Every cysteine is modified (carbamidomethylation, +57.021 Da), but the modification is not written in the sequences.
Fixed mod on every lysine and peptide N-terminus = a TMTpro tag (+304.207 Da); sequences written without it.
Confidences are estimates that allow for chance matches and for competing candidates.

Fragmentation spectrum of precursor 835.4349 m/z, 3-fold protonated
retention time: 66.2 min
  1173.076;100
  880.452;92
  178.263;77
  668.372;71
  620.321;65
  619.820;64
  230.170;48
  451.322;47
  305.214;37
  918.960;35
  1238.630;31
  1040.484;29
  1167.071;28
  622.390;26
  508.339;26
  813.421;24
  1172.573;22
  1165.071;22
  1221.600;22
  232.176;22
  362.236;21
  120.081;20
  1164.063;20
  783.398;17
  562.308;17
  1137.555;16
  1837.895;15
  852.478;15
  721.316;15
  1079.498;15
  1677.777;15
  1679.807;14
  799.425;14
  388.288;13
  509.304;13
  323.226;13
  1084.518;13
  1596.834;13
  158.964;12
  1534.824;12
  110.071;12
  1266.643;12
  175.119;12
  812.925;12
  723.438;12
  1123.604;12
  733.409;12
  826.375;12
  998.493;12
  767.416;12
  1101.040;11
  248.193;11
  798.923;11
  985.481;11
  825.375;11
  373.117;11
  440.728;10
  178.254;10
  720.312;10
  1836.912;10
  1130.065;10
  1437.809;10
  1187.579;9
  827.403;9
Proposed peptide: GFLTERDDILCPDCGK
Reliability: near certain
Modified residues: only the fixed ones; Monoisotopic mass: 2503.2696 Da; Precursor mass error: +5.3 ppm; Explained intensity: 51%; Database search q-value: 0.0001; Protein: Four and a half LIM domains protein 2 (Fhl2, O70433); Location: 262-277; Residues whose order the peaks leave open: R6-D7
Annotated peaks:
mz,ion
451.322,y(1)
508.339,y(2)
668.372,y(3)
783.398,y(4)
880.452,y(5)
440.728,y(5)++
1040.484,y(6)
1266.643,y(8)
998.493,y(14)++
362.236,b(1)
509.304,b(2)
622.390,b(3)
723.438,b(4)
852.478,b(5)
1123.604,b(7)
562.308,b(7)++
1238.630,b(8)
619.820,b(8)++
812.925,b(11)++
1836.912,b(13)
918.960,b(13)++
1221.600,b(8)-NH3
373.117,internal CPD
120.081,immonium F
305.214,cleaved tag
620.321,b(8)++ M+1

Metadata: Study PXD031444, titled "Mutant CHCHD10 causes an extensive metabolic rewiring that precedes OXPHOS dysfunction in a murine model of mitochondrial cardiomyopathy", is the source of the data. The sample was taken from Mus musculus. Recorded for this sample: material: heart. The digestion used trypsin. Spectra were recorded on Orbitrap Fusion Lumos using HCD fragmentation.